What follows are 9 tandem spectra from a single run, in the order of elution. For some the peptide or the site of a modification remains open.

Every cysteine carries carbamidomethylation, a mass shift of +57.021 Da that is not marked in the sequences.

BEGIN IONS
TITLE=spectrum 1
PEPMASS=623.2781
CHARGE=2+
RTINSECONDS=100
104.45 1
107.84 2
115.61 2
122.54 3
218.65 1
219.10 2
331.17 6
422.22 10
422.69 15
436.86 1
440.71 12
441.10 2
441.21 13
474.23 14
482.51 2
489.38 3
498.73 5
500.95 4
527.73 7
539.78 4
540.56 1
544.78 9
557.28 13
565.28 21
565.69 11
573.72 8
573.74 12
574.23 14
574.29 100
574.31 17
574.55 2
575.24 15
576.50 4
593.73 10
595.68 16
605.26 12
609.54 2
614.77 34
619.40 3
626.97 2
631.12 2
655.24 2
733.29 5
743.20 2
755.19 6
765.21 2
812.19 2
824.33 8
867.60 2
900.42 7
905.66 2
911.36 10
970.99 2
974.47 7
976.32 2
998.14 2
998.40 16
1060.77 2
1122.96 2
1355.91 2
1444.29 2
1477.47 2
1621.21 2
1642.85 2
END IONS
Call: SSRPAS(+79.97)ASSSTK
Reliability: 0.60
Next best: SSRPASAS(+79.97)SSTK, 0.20; S(+79.97)SRPASASSSTK, 0.10
Protein match: Nuclear receptor coactivator 6 (NCOA6, Q14686)
Residues: 2038-2049
Interpreted peaks for the first candidate:
- 331.17: b3
- 422.22: y4
- 527.73: y10-NH3^2
- 574.29: p-H3PO4^2
- 614.77: p-NH3^2
- 824.33: b8
- 900.42: b10-H3PO4
- 911.36: b9
- 998.40: b10

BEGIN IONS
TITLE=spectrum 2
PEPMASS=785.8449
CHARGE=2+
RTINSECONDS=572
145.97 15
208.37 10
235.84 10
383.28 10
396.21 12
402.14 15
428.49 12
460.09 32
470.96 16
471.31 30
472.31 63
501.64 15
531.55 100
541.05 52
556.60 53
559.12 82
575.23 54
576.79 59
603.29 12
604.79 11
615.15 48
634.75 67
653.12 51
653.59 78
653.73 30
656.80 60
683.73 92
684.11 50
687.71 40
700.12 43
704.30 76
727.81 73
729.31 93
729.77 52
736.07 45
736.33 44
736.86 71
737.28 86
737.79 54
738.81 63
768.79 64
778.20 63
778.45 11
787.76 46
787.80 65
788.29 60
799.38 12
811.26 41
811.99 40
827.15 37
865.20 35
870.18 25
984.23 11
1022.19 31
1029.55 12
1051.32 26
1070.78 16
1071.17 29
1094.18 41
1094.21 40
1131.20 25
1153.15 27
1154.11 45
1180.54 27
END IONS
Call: SSESPSSS(+79.97)PSSPARK
Reliability: 0.20
Next best: SSESPSSSPSS(+79.97)PARK, 0.10; SSESPSS(+79.97)SPSSPARK, 0.05; SSESPS(+79.97)SSPSSPARK, 0.05
Interpreted peaks for the first candidate:
- 471.31: y4
- 575.23: b6
- 736.86: p-H3PO4^2
- 811.26: b8-H2O
- 1180.54: y11

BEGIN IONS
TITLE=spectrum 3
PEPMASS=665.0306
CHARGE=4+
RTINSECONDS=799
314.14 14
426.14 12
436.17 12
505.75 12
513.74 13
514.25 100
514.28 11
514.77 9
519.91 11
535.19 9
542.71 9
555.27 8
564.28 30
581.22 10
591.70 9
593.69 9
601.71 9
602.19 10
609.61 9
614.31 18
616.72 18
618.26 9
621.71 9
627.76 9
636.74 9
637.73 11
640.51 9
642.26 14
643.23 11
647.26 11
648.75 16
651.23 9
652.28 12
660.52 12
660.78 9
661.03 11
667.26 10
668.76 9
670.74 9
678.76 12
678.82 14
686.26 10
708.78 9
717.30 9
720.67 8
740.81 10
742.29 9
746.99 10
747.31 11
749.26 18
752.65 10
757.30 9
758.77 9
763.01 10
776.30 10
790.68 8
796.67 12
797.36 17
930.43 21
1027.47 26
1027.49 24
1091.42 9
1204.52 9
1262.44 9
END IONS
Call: GNTES(+79.97)KTDGDDTETVPSEQSHASGK
Reliability: 0.50
Next best: GNTESKT(+79.97)DGDDTETVPSEQSHASGK, 0.25; GNT(+79.97)ESKTDGDDTETVPSEQSHASGK, 0.15
Protein match: Ribosome quality control complex subunit TCF25 (TCF25, Q9BQ70)
Residues: 100-124
Interpreted peaks for the first candidate:
- 314.14: internal PSE
- 514.25: y10^2
- 555.27: y11-NH3^2
- 591.70: b11-H2O^2
- 614.31: y12^2
- 651.23: b12^2
- 660.52: p-H2O^4
- 678.82: y13^2
- 717.30: b14-H3PO4^2
- 752.65: y21^3
- 930.43: y9
- 1027.47: y10

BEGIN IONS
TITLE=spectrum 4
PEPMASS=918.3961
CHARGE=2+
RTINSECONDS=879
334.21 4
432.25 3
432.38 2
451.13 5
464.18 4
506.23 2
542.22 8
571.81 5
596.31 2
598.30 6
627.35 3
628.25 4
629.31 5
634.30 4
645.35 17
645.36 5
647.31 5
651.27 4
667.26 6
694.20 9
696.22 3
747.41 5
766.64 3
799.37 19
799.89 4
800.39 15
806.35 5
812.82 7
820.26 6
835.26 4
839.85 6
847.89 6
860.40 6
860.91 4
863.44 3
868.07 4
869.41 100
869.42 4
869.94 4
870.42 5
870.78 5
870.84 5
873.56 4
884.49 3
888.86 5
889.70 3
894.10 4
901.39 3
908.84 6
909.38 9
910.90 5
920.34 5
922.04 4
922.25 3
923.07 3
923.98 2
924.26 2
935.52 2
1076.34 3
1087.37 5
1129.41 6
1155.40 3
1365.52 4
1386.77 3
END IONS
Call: DPAS(+79.97)DQMKHWKEQR
Reliability: 0.60
Interpreted peaks:
- 451.13: b4
- 571.81: y8^2
- 694.20: b6
- 869.41: p-H3PO4^2
- 909.38: p-H2O^2

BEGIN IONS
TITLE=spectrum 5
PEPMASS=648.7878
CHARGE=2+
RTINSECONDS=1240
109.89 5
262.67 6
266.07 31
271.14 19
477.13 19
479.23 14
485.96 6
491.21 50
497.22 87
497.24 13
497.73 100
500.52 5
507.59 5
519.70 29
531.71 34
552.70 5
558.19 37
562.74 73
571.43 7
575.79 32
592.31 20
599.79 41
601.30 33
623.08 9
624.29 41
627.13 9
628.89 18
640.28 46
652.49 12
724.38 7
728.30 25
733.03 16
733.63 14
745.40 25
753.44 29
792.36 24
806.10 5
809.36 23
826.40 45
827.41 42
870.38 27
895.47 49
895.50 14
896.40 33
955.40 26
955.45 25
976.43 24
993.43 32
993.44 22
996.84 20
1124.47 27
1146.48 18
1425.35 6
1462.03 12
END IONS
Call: TAMPSPGVS(+79.97)QNK
Reliability: 0.80
Next best: TAMPS(+79.97)PGVSQNK, 0.10
Protein match: B-cell CLL/lymphoma 9-like protein (BCL9L, Q86UU0)
Residues: 1013-1024
Interpreted peaks for the first candidate:
- 497.22: y9^2
- 497.73: y9^2 iso1
- 562.74: y10^2
- 599.79: p-H3PO4^2
- 624.29: b7-H2O
- 640.28: p-NH3^2
- 809.36: y7
- 895.47: y9-H3PO4
- 896.40: y8
- 993.44: y9
- 1124.47: y10

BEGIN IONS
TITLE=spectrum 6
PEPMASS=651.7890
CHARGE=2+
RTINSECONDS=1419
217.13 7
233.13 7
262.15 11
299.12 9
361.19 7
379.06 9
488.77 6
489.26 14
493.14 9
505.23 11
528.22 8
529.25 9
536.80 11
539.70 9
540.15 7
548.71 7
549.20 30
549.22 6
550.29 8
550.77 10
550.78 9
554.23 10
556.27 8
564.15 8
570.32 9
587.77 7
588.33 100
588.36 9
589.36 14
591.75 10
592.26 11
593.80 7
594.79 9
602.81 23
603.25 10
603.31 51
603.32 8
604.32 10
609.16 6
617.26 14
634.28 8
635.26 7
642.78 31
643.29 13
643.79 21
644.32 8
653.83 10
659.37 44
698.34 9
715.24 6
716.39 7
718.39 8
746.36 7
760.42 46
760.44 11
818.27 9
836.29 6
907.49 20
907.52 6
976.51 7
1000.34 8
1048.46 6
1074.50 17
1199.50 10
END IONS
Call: NNS(+79.97)FTAPSTVGK
Reliability: 0.90
Mass error: -1.4 ppm
Protein match: Poly(A)-specific ribonuclease PARN (PARN, O95453)
Residues: 555-566
Interpreted peaks:
- 379.06: b3-NH3
- 570.32: y6-H2O
- 588.33: y6
- 602.81: p-H3PO4^2
- 617.26: b6-H3PO4
- 659.37: y7
- 760.42: y8
- 907.49: y9
- 976.51: y10-H3PO4

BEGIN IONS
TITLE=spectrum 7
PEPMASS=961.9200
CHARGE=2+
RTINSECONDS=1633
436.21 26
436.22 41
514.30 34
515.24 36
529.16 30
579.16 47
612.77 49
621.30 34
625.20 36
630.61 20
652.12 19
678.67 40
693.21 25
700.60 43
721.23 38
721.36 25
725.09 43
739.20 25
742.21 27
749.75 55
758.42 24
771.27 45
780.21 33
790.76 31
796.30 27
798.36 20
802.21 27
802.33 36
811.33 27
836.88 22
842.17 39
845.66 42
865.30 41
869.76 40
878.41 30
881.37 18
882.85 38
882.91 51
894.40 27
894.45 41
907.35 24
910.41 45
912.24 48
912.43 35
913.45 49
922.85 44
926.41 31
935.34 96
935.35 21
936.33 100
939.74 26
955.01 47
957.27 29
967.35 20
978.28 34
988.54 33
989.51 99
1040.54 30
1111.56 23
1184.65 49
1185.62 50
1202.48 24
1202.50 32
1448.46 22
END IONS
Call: DHY(+79.97)QDPVPGITPSSSSR
Reliability: 0.90
Mass error: +2.4 ppm
Protein match: Transcription elongation factor SPT6 (SUPT6H, Q7KZ85)
Residues: 1513-1529
Interpreted peaks:
- 436.22: y4
- 721.36: y7
- 739.20: b5
- 935.34: b7
- 936.33: b7 iso1
- 1202.50: b10

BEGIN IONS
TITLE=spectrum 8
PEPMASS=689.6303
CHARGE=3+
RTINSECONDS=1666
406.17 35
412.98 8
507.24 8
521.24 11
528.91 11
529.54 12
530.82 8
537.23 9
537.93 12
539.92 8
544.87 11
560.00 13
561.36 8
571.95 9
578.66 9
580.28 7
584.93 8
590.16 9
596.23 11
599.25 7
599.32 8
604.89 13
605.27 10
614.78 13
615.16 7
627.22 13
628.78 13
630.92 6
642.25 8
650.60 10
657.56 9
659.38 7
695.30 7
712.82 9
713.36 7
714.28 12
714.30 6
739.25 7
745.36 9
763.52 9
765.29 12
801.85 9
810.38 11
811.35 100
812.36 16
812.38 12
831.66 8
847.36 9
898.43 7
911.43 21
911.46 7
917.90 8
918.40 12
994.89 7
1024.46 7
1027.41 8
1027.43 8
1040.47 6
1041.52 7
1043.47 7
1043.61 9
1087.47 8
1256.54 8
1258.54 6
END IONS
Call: TMIVHDDVESEPAMT(+79.97)PSK
Reliability: 0.65
Next best: TMIVHDDVESEPAMTPS(+79.97)K, 0.25
Protein match: Mitogen-activated protein kinase kinase kinase kinase 4 (MAP4K4, O95819)
Residues: 814-831
Interpreted peaks for the first candidate:
- 406.17: y7^2
- 628.78: b11^2
- 712.82: b13^2
- 713.36: y7-H3PO4
- 714.28: y6
- 811.35: y7
- 812.36: b7
- 812.38: y15-H3PO4^2
- 911.43: b8
- 917.90: y16^2
- 918.40: y16^2 iso1
- 1027.41: y9
- 1040.47: b9
- 1256.54: b11

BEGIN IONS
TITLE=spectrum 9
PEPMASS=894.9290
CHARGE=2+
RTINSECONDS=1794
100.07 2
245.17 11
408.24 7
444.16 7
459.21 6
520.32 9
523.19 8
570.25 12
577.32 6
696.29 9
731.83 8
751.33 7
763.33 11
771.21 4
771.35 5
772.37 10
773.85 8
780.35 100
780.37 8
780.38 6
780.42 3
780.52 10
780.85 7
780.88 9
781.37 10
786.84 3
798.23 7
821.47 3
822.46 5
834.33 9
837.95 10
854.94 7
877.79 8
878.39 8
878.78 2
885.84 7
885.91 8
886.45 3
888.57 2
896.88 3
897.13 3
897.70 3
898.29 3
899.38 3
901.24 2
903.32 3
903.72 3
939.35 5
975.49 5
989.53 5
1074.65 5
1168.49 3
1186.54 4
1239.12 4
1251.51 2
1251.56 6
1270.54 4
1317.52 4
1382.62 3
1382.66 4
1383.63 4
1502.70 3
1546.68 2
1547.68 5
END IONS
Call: TKPPEGY(+79.97)DTVTLYPK
Reliability: 0.90
Mass error: +2.9 ppm
Protein match: PDZ and LIM domain protein 3 (PDLIM3, Q53GG5)
Residues: 349-363
Interpreted peaks:
- 520.32: y4
- 731.83: y12^2
- 771.35: y13-H2O^2
- 780.35: y13^2
- 821.47: y7
- 885.91: p-H2O^2
- 1168.49: b10
- 1382.62: b12
- 1383.63: b12 iso1

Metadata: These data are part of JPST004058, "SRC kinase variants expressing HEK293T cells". Source organism: Homo sapiens. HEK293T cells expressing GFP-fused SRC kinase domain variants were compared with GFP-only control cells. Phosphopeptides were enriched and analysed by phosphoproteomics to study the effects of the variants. Sample details: strain: HEK293T; material: cell lysate; extract: TiO2 phosphopeptide enrichment. Enzymatic digestion was performed using trypsin.